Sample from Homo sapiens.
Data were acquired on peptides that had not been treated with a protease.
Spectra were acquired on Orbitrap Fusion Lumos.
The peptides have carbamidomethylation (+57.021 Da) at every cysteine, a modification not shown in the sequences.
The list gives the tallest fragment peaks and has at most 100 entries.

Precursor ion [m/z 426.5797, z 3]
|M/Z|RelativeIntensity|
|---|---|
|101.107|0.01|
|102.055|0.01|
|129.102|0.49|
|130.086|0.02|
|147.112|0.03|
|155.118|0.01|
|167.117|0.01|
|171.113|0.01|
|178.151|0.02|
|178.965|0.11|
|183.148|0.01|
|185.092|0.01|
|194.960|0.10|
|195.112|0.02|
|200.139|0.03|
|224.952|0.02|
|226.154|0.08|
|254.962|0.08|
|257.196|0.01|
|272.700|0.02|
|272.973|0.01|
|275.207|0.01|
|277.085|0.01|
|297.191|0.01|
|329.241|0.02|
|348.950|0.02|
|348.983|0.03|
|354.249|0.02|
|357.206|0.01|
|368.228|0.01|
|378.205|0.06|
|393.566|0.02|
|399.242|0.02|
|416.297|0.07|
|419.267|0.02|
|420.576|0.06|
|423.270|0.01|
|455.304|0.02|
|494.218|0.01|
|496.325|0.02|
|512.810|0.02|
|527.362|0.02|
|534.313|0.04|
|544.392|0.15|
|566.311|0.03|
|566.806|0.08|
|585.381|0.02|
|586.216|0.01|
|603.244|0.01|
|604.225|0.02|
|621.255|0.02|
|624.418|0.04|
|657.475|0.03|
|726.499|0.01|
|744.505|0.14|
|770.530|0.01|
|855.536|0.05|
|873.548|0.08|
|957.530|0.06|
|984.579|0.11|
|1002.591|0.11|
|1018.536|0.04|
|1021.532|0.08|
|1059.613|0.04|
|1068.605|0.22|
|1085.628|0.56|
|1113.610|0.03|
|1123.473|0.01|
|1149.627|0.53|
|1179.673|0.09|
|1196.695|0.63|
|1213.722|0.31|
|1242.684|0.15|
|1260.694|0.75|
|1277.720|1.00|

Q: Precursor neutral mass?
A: 1276.717 Da = 3 × (m/z − 1.00728).

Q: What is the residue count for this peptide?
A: 10 residues in total.

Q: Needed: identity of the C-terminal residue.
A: K (lysine).

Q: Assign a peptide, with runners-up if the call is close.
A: {"KM[Oxidation]EESLKRLK": "very high, 99%"}

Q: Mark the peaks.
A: {"147.112": "y1", "416.297": "y3", "544.392": "y4", "272.700": "y4 2+", "657.475": "y5", "329.241": "y5 2+", "744.505": "y6", "873.548": "y7", "1002.591": "y8", "1149.627": "y9", "621.255": "b5", "1018.536": "b8", "566.311": "b9 2+", "129.102": "y1-H2O", "130.086": "y1-NH3", "200.139": "y3-NH3 2+", "527.362": "y4-NH3", "726.499": "y6-H2O", "855.536": "y7-H2O", "984.579": "y8-H2O", "1085.628": "y9-CH4SO", "566.806": "y9-NH3 2+", "603.244": "b5-H2O", "604.225": "b5-NH3", "1113.610": "b9-H2O", "101.107": "a1", "420.576": "precursor-H2O 3+", "1277.720": "precursor", "102.055": "imm(E)"}